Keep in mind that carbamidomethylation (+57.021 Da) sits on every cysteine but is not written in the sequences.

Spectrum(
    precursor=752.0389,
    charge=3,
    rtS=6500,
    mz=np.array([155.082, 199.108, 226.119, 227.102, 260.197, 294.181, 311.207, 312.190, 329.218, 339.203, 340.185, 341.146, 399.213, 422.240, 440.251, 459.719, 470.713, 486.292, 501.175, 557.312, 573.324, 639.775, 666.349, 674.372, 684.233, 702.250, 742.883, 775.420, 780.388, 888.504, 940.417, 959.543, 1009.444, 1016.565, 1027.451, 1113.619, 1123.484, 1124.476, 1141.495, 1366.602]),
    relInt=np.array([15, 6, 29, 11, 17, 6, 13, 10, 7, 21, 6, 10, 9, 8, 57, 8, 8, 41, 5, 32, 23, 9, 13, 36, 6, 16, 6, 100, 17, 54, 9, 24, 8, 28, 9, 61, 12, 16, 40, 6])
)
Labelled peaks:
int(PG)	155.082
b2	199.108
int(QP)	226.119
int(PE)	227.102
y2	260.197
b3-18	294.181
b3	312.190
int(PLQ)	339.203
int(PEI)	340.185
int(PEN)	341.146
b4-18	422.240
b4	440.251
y4	486.292
int(PENC)	501.175
y11^2	557.312
y5	573.324
b6	666.349
y6	674.372
int(PENCSN)	702.250
y7	775.420
b7	780.388
y8	888.504
b8	940.417
y9	959.543
b9-18	1009.444
y10	1016.565
b9	1027.451
y11	1113.619
b10-18	1123.484
b10-17	1124.476
b10	1141.495
b13	1366.602
Peptide matches: {"TPLQPENCSNPGAITTSPEIK": "near certain"}
Molecular formula: C95H156N26O35S; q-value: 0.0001; Protein match: Outer membrane protein assembly factor BamA (bamA, A0A3N5CK38); Protein positions: 630-650; Taxon: Helicobacter pylori; Neutral mass: 2253.095 Da

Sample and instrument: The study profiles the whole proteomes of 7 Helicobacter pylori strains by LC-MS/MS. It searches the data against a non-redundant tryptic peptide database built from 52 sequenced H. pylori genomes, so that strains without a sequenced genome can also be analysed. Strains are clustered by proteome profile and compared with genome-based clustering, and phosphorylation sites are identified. Conditions of this sample: organism: Helicobacter pylori. Proteolytic enzyme: trypsin.